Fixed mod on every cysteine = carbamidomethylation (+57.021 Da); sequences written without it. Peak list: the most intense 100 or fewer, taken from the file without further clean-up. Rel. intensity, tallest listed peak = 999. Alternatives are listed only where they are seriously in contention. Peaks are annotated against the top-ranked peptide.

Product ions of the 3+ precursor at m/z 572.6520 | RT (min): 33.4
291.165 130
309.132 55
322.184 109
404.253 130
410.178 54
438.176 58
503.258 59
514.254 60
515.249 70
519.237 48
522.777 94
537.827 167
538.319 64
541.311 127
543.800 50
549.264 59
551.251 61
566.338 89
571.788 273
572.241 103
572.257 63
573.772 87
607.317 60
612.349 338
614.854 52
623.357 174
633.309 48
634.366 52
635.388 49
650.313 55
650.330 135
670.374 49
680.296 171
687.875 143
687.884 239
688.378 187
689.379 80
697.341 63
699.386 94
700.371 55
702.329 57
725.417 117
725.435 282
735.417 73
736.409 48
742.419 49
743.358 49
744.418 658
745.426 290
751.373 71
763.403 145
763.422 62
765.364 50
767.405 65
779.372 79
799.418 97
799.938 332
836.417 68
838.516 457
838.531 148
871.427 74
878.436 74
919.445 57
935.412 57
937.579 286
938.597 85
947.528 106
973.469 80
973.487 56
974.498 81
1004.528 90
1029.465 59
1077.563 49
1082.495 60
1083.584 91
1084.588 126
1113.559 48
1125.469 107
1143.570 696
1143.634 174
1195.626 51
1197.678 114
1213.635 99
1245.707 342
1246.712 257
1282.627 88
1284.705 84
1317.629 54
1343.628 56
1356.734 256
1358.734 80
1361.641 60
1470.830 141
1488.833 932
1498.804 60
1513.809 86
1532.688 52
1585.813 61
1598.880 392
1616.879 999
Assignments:
- y3, 291.165
- internal-NGH, 309.132
- y4, 404.253
- internal-ENGH, 438.176
- y10++, 537.827
- y5, 541.311
- b10-H2O++, 543.800
- y11++, 566.338
- y6, 612.349
- y12-NH3++, 614.854
- y12++, 623.357
- y13++, 687.875
- y13++ 13C, 688.378
- y7, 725.435
- y14-H2O++, 735.417
- y14++, 744.418
- a7, 751.373
- b7, 779.372
- y15-H2O++, 799.938
- y8, 838.516
- b8, 878.436
- y9, 937.579
- b9-NH3, 974.498
- y12, 1245.707
- y12 13C, 1246.712
- y13-H2O, 1356.734
- y14-NH3, 1470.830
- y15-H2O, 1598.880
- y15, 1616.879
Call: VELENGHVLIAHISGK
Assignment confidence: 99%
Modified residues: none
Theoretical neutral mass: 1714.9366 Da
Precursor mass error: -1.4 ppm
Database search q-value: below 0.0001
Organism: Chryseobacterium nematophagum
Measured neutral mass: 1714.934 Da

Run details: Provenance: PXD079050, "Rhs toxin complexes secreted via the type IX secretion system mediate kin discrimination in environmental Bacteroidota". Source organism: Chryseobacterium nematophagum. The study asks how Rhs toxin complexes (RtnA, RtnB, RtnC) of Chryseobacterium nematophagum are secreted and whether secretion depends on the type IX secretion system. Culture supernatant proteins (secretomes) from wild type and a T9SS mutant were compared by label-free proteomics, three replicates each. The sample: material: culture supernatant (secreted proteins); time: overnight culture; extract: TCA precipitation. Cleavage enzyme: trypsin. The instrument was timsTOF HT.